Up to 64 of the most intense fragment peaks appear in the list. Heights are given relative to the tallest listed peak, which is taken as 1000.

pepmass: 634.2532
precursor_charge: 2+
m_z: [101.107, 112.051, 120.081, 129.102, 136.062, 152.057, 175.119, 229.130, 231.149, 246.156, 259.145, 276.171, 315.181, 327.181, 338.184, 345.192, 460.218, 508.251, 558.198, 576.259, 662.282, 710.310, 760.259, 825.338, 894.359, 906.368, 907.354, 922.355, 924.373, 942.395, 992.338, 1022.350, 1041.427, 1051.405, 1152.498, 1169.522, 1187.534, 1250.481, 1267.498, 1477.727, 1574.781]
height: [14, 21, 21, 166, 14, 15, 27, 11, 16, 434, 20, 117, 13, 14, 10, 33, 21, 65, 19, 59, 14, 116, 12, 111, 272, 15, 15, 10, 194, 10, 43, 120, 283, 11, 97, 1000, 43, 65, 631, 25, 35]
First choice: KFS[+79.9663]DSDFDAR 0.99
Mods: phosphorylation on S3
Precursor error: +0.0 ppm
Explained intensity: 61%
Backbone bonds with an ion: 6 of 9
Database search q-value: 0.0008
Source protein: ZZ-type domain-containing protein (A0A913X9F1)
Protein's organism: Exaiptasia diaphana
Order taken from the database: K1-F2, S5-D6, F7-D8
Annotated peaks:
- 101.11: a1
- 120.08: imm. F
- 175.12: y1
- 229.13: y2-NH3
- 246.16: y2
- 259.15: b2-NH3
- 276.17: b2
- 345.19: b3-H3PO4
- 460.22: b4-H3PO4
- 508.25: y4
- 558.20: b4
- 662.28: b6-H3PO4
- 710.31: y6
- 760.26: b6
- 825.34: y7
- 894.36: y8-H3PO4
- 924.37: b8-H3PO4
- 992.34: y8
- 1022.35: b8
- 1041.43: y9-H3PO4
- 1267.50: p

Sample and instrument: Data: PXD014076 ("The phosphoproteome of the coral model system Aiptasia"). In terms of species, the sample is from Exaiptasia diaphana. Urea lysis, FASP trypsin/Lys-C digestion, high pH reversed-phase fractionation, TiO2 phosphopeptide enrichment, nanoLC on C18 with Q Exactive HF (DDA) or Orbitrap Fusion Lumos (DIA). Conditions of this sample: material: whole anemones; extract: TiO2 phosphopeptide enrichment after high pH fractionation. The protease used was trypsin. Fragment peaks have been charge-reduced to 1+ wherever their charge could be determined.